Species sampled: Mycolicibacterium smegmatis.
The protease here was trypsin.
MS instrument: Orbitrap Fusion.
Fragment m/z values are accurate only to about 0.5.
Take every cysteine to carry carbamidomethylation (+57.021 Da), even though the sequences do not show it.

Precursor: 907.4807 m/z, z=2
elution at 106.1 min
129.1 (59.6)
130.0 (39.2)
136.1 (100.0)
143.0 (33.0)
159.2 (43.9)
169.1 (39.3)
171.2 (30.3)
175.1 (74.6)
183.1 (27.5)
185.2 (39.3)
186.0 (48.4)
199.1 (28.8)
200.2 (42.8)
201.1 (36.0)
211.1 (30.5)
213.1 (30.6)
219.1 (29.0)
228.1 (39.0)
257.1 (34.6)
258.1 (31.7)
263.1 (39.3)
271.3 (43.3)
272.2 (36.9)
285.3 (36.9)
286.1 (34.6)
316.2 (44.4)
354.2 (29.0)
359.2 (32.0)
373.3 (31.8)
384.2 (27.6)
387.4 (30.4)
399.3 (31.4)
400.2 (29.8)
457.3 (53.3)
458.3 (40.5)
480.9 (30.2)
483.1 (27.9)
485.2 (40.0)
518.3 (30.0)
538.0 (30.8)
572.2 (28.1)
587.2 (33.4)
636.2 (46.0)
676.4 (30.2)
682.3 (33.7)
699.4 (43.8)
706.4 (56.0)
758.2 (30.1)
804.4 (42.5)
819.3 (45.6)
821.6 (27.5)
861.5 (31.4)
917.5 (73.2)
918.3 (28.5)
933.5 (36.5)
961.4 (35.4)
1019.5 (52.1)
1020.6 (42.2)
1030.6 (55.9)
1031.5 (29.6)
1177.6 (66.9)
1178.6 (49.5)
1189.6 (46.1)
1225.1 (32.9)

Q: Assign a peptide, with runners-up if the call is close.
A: GVELLIGLEAISEADER, confident, 99%

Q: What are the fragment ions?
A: 175.1 -> y1, 706.4 -> y6, 819.3 -> y7, 1019.5 -> y9, 1189.6 -> y11, 399.3 -> b4, 682.3 -> b7, 1177.6 -> b12-H2O, 129.1 -> a2, 1020.6 -> y9+i, 1178.6 -> b12-H2O+i

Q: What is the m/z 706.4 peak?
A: That's y6 at m/z 706.4, in other words the last 6 residues (SEADER), charge 1+.

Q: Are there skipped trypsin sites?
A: None were missed.

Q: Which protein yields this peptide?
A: Pyruvate carboxylase (pca, I7G857), residues 1005 to 1021.